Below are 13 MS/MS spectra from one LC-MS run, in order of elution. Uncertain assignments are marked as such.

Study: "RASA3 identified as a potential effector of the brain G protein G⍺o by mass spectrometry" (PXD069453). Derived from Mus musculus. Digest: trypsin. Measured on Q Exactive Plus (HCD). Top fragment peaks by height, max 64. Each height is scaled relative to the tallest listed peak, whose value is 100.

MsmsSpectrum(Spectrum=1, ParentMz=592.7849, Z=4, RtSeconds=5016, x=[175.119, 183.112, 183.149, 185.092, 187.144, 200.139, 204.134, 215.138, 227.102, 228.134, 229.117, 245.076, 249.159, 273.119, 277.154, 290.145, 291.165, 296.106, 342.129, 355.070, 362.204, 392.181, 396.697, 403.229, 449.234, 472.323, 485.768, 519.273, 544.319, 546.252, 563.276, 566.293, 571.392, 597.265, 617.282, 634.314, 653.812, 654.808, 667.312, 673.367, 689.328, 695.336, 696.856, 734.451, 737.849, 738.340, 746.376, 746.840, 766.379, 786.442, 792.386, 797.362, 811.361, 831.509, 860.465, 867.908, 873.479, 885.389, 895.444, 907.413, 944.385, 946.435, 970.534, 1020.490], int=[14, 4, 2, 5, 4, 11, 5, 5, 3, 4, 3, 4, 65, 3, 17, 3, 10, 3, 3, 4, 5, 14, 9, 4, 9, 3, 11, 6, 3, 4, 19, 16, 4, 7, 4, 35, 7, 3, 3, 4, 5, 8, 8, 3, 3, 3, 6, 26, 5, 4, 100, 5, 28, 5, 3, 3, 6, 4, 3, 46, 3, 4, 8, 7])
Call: (ac)-RHAEQERDELADEIANSASGK, possible, 40%
Assigned peaks:
ion	m/z
y2	204.134
y3	291.165
y4	362.204
y5	449.234
y6	563.276
y7	634.314
b9 2+	597.265
b10 2+	653.812
b11 2+	689.328
b12 2+	746.840
b13 2+	811.361
b14 2+	867.908
y6-NH3	546.252
y7-NH3	617.282
int. ANS	273.119

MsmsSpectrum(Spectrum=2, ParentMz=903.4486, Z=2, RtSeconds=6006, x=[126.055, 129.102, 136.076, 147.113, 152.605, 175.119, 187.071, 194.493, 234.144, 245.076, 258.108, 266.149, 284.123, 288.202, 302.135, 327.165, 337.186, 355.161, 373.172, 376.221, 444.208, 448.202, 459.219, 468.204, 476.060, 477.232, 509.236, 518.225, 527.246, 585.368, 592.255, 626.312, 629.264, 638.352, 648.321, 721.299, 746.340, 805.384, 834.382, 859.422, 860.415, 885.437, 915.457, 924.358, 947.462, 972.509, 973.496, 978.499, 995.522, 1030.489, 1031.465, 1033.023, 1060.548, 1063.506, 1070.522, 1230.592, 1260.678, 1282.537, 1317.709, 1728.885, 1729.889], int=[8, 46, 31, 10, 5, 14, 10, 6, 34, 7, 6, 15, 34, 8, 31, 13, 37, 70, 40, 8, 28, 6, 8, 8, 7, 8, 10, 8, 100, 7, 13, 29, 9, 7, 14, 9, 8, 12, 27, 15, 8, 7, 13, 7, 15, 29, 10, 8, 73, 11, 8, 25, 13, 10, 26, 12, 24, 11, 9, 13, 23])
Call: KMEEEVLLLEDQ(deam)NSK, possible, 55%; KMEEEVLLLEDQN(deam)SK, possible, 45%
Assigned peaks for the first candidate:
ion	m/z
y1	147.113
y2	234.144
y4	477.232
y5	592.255
y6	721.299
y7	834.382
y8	947.462
y9	1060.548
b4	518.225
b6	746.340
b7	859.422
b8	972.509
y1-H2O	129.102
y4-H2O	459.219
b5-H2O	629.264

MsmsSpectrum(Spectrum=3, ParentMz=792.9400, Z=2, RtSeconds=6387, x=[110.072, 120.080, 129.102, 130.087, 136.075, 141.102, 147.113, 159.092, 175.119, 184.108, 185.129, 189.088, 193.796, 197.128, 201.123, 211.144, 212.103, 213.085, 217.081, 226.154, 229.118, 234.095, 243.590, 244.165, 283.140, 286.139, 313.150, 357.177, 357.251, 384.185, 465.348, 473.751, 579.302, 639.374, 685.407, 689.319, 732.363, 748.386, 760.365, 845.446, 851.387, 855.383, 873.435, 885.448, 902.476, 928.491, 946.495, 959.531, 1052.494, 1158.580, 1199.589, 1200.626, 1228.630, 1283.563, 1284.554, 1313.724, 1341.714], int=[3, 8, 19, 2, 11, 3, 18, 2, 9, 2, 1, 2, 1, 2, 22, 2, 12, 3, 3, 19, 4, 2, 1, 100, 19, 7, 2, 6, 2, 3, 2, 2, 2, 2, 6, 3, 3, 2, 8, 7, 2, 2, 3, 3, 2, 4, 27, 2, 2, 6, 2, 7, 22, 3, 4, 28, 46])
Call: (ac)-QRYEILTPNAIPK, probable, 85%
Assigned peaks:
ion	m/z
y1	147.113
y2	244.165
y3	357.251
y6	639.374
b5	732.363
b6	845.446
b7	946.495
b7 2+	473.751
b9 2+	579.302
b10	1228.630
b11	1341.714
y1-H2O	129.102
y1-NH3	130.087
y2-H2O	226.154
b7-H2O	928.491
a11	1313.724
int. PN-CO	184.108
int. AI	185.129
int. IP	211.144
int. PN	212.103
int. PNA	283.140
int. TPN	313.150
int. TPNA	384.185
Y immonium	136.075

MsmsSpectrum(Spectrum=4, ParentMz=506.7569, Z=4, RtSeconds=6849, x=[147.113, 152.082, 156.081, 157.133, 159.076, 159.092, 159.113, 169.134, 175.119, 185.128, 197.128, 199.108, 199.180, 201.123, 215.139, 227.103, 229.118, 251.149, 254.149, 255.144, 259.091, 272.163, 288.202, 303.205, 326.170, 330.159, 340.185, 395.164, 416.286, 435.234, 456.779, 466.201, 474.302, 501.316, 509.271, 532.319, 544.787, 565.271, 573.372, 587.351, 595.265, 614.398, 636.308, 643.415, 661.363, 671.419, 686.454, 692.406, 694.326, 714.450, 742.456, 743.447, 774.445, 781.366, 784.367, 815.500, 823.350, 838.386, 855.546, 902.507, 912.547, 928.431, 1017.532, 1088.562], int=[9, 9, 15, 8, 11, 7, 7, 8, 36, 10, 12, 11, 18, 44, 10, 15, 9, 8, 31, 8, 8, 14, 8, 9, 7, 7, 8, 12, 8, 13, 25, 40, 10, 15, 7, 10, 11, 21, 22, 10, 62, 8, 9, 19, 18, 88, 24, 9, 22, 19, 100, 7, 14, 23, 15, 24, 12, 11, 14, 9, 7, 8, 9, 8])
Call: (ac)-HSQAVEELADQLEQTKR, probable, 85%
Assigned peaks:
ion	m/z
y1	175.119
y4	532.319
y5	661.363
y6	774.445
y7	902.507
y8	1017.532
y8 2+	509.271
y9	1088.562
y9 2+	544.787
b3	395.164
b4	466.201
b5	565.271
b6	694.326
b7	823.350
a1	152.082

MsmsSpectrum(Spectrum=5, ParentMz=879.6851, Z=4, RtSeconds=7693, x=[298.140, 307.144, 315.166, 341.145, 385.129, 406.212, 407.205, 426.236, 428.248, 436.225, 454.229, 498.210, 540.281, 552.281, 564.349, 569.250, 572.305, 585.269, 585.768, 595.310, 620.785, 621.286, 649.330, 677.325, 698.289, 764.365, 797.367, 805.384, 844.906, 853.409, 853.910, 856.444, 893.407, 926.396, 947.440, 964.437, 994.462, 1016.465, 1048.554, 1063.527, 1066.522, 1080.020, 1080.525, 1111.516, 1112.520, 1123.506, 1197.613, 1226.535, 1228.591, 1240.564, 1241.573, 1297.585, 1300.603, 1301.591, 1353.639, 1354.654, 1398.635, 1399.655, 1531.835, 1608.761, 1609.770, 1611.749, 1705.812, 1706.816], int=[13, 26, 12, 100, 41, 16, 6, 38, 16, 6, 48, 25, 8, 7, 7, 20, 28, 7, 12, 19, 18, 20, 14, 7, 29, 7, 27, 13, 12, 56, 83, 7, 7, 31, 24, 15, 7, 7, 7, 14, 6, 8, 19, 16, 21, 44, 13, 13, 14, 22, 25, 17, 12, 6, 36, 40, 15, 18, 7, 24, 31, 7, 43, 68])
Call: AQVHVSEEGGEPEAMLQ(deam)VLGPKPALPEGTEDTAK, possible, 45%
Assigned peaks:
ion	m/z
y9	947.440
y12	1228.591
y20 2+	1048.554
b4	436.225
b10	994.462
b11	1123.506
b21 2+	1080.525
b31 3+	1066.522

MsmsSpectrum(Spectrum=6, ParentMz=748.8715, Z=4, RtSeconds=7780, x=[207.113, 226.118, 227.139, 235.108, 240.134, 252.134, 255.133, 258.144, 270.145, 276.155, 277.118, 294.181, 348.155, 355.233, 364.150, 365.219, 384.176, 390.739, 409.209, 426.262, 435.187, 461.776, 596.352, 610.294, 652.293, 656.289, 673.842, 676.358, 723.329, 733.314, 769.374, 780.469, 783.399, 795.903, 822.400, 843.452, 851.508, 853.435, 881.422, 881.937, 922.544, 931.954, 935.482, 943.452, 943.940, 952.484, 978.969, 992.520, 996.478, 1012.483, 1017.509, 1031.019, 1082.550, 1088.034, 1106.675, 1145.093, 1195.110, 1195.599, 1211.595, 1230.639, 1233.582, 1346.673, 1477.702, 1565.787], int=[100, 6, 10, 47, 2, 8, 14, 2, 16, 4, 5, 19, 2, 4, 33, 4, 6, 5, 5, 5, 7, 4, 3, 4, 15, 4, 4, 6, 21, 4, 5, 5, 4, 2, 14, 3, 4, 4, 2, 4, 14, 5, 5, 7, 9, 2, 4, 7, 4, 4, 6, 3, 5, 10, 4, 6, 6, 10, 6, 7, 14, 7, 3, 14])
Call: SFEAPATINSASLHPEKEFLVAGGEDFK picked at isotope +1, possible, 60%; SFEAPATIN(deam)SASLHPEKEFLVAGGEDFK, unlikely, 20%
Assigned peaks for the first candidate:
ion	m/z
y2	294.181
y3	409.209
y6	652.293
y7	723.329
y8	822.400
y9	935.482
y10	1082.550
y11	1211.595
y14	1565.787
y14 2+	783.399
y19 2+	1031.019
y20 2+	1088.034
y22 2+	1195.110
b2	235.108
b3	364.150
b4	435.187
b17-H2O 2+	881.937
a2	207.113
int. APA	240.134
int. PAT-H2O	252.134
int. EK	258.144
int. PAT	270.145
int. FE	277.118
int. FEA	348.155

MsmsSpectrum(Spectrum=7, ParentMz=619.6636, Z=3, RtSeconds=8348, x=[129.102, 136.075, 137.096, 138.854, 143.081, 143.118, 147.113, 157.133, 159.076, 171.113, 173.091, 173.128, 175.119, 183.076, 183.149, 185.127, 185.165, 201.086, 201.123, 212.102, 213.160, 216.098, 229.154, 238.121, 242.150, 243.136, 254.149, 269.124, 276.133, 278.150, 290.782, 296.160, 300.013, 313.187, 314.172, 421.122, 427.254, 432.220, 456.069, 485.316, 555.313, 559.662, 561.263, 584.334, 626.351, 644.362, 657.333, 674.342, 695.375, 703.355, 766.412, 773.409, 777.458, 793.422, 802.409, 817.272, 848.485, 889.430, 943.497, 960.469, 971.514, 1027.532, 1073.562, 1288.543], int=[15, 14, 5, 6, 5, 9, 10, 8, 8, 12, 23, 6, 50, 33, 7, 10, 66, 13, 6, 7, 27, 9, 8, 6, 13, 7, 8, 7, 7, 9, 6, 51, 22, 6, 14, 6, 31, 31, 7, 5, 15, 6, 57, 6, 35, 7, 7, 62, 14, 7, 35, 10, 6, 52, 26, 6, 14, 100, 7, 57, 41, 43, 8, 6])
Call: (ac)-ASLLQASALASQLEQER, probable, 85%
Assigned peaks:
ion	m/z
y1	175.119
y3	432.220
y4	561.263
y5	674.342
y6	802.409
y7	889.430
y8	960.469
y9	1073.562
b2	201.086
b3	314.172
b4	427.254
b5	555.313
b6	626.351
b2-H2O	183.076
b3-H2O	296.160
b7-H2O	695.375
b8-H2O	766.412
a2	173.091
int. AL-CO	157.133
int. AS	159.076
int. SL-CO	173.128
int. AL	185.127
int. SL	201.123
int. SQ	216.098
int. LQ	242.150
int. LE	243.136
int. LQA	313.187

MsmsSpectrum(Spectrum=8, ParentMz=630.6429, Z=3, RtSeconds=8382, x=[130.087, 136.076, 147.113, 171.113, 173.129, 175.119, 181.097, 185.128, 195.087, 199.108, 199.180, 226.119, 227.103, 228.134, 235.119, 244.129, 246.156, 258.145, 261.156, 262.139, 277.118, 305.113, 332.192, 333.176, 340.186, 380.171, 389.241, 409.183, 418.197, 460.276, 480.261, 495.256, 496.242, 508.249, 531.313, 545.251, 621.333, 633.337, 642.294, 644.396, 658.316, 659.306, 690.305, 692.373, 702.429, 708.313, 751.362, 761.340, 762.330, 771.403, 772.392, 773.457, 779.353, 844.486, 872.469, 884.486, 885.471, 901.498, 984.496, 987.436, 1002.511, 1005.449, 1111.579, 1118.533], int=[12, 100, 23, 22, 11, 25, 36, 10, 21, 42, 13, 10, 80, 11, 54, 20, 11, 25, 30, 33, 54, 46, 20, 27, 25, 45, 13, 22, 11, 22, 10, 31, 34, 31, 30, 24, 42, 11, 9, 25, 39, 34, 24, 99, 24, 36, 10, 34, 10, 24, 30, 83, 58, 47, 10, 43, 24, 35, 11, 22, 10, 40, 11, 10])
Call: HPYFYAPELLYYAN(deam)K, likely, 65%; HPYFYAPELLYYANK picked at isotope +1, unlikely, 15%
Assigned peaks for the first candidate:
ion	m/z
y1	147.113
y2	262.139
y3	333.176
y4	496.242
y5	659.306
y6	772.392
y7	885.471
y9	1111.579
b2	235.119
b4	545.251
b5	708.313
b6	779.353
b8	1005.449
b9	1118.533
y1-NH3	130.087
y2-H2O	244.129
b3-H2O	380.171
b5-H2O	690.305
b6-H2O	761.340
b8-H2O	987.436
a6	751.362
int. PEL	340.186
int. PYFYA	642.294
Y immonium	136.076

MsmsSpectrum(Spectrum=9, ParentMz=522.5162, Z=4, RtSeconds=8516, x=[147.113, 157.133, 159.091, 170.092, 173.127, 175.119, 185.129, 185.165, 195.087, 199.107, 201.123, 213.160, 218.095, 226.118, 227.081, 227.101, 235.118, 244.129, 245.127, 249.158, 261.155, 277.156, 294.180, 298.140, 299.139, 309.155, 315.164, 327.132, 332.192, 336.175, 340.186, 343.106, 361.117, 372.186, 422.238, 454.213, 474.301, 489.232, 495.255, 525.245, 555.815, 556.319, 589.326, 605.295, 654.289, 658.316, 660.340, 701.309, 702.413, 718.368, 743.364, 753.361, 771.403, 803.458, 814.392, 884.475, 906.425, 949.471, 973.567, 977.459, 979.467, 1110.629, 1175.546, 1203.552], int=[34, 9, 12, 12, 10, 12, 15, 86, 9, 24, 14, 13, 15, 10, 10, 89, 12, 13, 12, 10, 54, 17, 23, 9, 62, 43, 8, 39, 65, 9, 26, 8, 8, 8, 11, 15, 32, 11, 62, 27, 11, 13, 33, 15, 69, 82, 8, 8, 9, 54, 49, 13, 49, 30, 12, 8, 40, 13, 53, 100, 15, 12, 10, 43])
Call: (ac)-RHPYFYAPELLYYANK, probable, 85%
Assigned peaks:
ion	m/z
y1	147.113
y2	261.155
y3	332.192
y4	495.255
y5	658.316
y6	771.403
y7	884.475
b2	336.175
b5	743.364
b5 2+	372.186
b6	906.425
b7	977.459
b7 2+	489.232
b9	1203.552
y2-NH3	244.129
y3-NH3	315.164
a7	949.471
int. APE	298.140
int. PEL	340.186

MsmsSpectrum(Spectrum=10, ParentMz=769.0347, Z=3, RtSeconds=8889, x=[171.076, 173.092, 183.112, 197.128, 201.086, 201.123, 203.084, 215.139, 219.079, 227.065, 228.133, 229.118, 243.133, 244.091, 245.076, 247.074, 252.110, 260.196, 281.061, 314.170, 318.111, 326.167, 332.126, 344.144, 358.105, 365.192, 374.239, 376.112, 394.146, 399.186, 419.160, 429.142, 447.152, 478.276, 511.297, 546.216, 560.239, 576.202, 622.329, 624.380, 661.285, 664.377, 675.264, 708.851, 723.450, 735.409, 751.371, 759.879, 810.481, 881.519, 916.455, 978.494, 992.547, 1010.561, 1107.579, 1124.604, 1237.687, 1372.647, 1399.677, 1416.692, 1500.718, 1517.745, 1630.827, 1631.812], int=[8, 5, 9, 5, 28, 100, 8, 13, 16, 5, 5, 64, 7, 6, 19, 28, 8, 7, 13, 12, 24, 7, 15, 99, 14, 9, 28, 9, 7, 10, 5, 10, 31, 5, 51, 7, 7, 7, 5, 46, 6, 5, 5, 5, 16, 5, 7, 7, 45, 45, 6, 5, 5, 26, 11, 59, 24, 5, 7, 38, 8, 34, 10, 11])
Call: VEDMAELTC(triox)LNEASVLHNLR, unlikely, 30%
Assigned peaks:
ion	m/z
y12	1416.692
y12 2+	708.851
y13	1517.745
y14	1630.827
b2	229.118
b3	344.144
b5	546.216
b6	675.264
y12-NH3	1399.677
y13-NH3	1500.718
a2	201.123
int. AEL	314.170
int. DMA	318.111
int. MAE	332.126
int. LHN	365.192
int. EDMA	447.152
int. LHNL	478.276

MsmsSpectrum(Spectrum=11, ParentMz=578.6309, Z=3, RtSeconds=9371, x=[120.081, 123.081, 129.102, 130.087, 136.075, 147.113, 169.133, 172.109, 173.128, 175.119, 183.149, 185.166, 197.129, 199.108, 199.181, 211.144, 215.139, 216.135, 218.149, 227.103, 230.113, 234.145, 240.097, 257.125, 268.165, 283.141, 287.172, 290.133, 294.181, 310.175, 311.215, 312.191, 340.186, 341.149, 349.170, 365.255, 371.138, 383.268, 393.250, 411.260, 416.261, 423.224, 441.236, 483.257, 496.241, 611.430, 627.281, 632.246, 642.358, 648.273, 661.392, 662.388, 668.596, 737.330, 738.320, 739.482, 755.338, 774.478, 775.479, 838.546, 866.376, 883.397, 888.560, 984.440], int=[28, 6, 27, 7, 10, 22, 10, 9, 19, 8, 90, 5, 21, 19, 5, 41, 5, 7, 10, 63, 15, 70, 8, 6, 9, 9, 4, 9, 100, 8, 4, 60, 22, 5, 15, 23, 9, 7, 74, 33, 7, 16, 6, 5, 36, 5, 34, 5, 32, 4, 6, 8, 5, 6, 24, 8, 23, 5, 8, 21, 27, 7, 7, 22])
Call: (+26)-ALTVPELTQQMFDSK, probable, 90%
Assigned peaks:
ion	m/z
y1	147.113
y2	234.145
y3	349.170
y4	496.241
y5	627.281
y6	755.338
y7	883.397
y8	984.440
b2	211.144
b3	312.191
b4	411.260
y1-H2O	129.102
y1-NH3	130.087
y2-H2O	216.135
y6-H2O	737.330
y7-NH3	866.376
b3-H2O	294.181
b4-H2O	393.250
a2	183.149
a4	383.268
int. VP-CO	169.133
int. VP	197.129
int. PE-CO	199.108
int. LT	215.139
int. PE	227.103
int. TQ	230.113
int. QQ	257.125
int. PEL	340.186
int. PELT	441.236
F immonium	120.081

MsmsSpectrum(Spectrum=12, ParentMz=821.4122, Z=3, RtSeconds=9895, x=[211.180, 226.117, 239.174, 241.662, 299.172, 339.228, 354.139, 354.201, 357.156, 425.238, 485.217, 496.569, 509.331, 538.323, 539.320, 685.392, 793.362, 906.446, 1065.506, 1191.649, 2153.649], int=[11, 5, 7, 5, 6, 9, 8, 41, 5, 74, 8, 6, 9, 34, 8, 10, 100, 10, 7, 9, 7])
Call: (+26)-VLDALFPC(cam)VQGGTTAIPGAFGC(cam)GK, possible, 40%
Assigned peaks:
ion	m/z
y8	793.362
y9	906.446
b2	239.174
b3	354.201
b4	425.238
b5	538.323
b6	685.392
a2	211.180
int. PGA	226.117
int. PC(cam)V	357.156
int. PC(cam)VQ	485.217

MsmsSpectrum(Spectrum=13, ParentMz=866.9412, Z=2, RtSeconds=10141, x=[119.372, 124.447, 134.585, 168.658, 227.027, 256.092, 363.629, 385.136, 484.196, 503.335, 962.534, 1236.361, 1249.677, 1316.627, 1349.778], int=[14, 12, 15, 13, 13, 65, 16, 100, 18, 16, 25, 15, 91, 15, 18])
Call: (+26)-NDEVSSLDAFLDLIR, possible, 40%
Assigned peaks:
ion	m/z
y8	962.534
y11	1249.677
b2	256.092
b3	385.136
b4	484.196